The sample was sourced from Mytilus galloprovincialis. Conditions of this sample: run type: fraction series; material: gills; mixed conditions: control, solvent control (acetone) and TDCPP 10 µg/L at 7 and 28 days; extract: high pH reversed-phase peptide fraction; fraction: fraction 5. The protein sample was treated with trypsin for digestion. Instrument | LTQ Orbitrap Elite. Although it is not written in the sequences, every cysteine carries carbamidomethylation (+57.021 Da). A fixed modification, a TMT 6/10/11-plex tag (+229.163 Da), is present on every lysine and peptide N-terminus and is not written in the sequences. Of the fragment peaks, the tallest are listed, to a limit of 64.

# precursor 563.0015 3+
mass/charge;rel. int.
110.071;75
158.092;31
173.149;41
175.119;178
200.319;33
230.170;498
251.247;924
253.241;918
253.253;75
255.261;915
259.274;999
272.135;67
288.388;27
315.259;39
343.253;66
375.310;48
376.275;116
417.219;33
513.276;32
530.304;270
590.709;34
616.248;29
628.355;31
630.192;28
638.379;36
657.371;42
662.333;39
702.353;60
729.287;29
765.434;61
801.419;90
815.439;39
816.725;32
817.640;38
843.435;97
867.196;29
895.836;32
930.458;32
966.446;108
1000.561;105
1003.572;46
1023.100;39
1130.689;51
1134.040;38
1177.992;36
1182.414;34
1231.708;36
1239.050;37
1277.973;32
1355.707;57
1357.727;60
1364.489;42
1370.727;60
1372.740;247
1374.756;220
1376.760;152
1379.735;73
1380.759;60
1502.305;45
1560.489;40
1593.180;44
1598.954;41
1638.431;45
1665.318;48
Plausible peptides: {"LGKEVGDLQNR": "90%"}
Elemental formula: C67[13C]8H129N19[15N]2O22
Calculated mass: 1685.9830 Da
Precursor mass error: -0.2 ppm
Bond coverage: 7 of 10
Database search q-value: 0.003
Protein: Rootletin (MGAL_10B030738, A0A8B6DTX0)
Species: Mytilus galloprovincialis
Order not shown by the fragments: G2-K3, G6-D7, Q9-N10
Explained peaks: y1 at 175.119, y3 at 417.219, y4 at 530.304, y6 at 702.353, y7 at 801.419, y8 at 930.458, b1 at 343.253, y1-NH3 at 158.092, y2-NH3 at 272.135, y4-NH3 at 513.276, a1 at 315.259, tag ion at 230.170